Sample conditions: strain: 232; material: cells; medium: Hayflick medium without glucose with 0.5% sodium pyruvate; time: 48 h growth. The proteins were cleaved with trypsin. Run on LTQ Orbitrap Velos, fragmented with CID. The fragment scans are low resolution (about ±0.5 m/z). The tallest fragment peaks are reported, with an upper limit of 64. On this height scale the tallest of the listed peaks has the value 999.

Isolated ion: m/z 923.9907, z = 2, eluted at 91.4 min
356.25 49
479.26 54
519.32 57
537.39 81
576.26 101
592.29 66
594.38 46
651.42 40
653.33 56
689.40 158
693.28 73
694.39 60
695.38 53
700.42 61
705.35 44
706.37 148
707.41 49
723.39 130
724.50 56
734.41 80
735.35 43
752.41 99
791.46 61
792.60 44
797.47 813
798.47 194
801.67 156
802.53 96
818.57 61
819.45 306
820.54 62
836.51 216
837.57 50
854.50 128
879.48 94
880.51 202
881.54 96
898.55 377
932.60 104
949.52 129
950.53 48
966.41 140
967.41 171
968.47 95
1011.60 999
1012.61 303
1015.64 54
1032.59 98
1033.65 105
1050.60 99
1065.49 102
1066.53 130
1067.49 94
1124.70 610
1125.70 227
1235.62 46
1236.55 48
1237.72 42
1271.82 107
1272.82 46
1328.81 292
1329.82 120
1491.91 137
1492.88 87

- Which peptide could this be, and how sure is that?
  INQYGFIITPYYQVK (prob. 0.99)

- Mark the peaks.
  y4 = 537.39 | b5 = 576.26 | y5 = 700.42 | b6-H2O = 705.35 | b6-NH3 = 706.37 | b6-NH3 isotope = 707.41 | b6 = 723.39 | b6 isotope = 724.50 | y6 = 797.47 | y6 isotope = 798.47 | y13-H2O++ = 801.67 | b7-H2O = 818.57 | b7-NH3 = 819.45 | b7-NH3 isotope = 820.54 | b7 = 836.51 | b7 isotope = 837.57 | y7-H2O = 880.51 | y7 = 898.55 | b8-NH3 = 932.60 | b8 = 949.52 | b8 isotope = 950.53 | y8 = 1011.60 | y8 isotope = 1012.61 | b9-H2O = 1032.59 | b9-NH3 = 1033.65 | b9 = 1050.60 | y9 = 1124.70 | y9 isotope = 1125.70 | y10 = 1271.82 | y10 isotope = 1272.82 | y11 = 1328.81 | y11 isotope = 1329.82 | y12 = 1491.91 | y12 isotope = 1492.88

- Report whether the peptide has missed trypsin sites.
  No site was missed.

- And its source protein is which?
  DNA-directed RNA polymerase subunit beta (rpoB, Q5ZZS1, Mesomycoplasma hyopneumoniae), residues 564 to 578.